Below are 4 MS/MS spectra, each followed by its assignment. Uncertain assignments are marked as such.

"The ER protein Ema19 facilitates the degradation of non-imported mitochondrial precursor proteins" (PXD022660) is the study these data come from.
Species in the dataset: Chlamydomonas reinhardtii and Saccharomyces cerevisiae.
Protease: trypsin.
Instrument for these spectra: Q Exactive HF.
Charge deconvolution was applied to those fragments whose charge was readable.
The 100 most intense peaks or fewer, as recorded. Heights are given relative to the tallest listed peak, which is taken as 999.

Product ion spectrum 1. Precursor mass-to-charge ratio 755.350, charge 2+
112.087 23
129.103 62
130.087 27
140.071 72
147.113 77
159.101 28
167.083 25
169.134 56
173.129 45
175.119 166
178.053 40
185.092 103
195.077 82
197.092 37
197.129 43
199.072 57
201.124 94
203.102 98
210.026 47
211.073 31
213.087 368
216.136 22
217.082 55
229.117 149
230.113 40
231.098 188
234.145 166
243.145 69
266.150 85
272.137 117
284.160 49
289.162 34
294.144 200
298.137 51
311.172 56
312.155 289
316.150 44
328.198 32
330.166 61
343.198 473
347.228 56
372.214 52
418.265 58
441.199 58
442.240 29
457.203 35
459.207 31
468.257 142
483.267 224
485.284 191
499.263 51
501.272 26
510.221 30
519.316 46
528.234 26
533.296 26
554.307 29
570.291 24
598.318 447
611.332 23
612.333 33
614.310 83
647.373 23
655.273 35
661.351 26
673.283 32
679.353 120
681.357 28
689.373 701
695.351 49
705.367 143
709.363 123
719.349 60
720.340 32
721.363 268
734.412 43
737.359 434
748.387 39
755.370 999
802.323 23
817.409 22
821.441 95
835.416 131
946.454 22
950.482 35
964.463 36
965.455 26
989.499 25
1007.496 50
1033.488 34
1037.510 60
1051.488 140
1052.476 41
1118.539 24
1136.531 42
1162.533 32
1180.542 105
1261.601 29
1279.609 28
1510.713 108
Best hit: not identified

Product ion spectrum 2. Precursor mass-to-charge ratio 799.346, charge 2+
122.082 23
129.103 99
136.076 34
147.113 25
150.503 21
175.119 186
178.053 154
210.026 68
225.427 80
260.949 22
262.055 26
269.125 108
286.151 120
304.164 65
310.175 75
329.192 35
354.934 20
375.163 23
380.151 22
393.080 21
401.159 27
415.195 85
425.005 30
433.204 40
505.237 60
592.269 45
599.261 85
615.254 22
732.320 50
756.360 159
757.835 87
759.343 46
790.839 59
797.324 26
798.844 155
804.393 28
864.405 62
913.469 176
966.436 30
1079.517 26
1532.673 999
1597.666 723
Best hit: no peptide assigned

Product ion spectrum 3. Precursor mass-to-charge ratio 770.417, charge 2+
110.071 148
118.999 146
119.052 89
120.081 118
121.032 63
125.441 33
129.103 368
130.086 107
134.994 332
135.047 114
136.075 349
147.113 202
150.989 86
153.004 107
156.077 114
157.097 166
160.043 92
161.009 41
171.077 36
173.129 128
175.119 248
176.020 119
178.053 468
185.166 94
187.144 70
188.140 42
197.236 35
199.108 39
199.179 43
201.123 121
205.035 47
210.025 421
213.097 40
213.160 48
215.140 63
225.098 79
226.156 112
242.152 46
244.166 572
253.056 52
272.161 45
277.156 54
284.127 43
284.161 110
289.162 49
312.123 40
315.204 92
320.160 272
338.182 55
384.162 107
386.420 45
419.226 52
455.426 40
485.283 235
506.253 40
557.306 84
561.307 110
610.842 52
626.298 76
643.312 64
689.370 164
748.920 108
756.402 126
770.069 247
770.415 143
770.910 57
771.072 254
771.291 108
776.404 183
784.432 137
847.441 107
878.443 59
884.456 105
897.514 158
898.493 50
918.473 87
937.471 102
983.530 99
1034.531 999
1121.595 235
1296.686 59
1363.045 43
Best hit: unknown

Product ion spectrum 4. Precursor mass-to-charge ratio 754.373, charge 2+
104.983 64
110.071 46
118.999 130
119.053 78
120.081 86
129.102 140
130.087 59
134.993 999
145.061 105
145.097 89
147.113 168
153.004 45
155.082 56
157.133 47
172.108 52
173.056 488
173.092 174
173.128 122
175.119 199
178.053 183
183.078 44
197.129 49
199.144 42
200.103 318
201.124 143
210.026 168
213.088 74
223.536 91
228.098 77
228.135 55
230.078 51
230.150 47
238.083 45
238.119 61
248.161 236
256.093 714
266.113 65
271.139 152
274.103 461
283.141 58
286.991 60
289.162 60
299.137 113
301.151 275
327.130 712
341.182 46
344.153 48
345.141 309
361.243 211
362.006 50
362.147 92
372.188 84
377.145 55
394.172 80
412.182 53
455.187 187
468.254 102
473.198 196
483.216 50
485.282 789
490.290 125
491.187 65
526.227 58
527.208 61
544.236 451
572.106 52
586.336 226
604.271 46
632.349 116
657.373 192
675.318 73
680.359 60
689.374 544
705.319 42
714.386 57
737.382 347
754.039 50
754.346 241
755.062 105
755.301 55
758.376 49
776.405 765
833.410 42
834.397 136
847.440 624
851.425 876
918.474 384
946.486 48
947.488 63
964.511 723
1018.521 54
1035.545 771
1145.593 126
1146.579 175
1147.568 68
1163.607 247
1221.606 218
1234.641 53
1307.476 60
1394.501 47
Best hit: not identified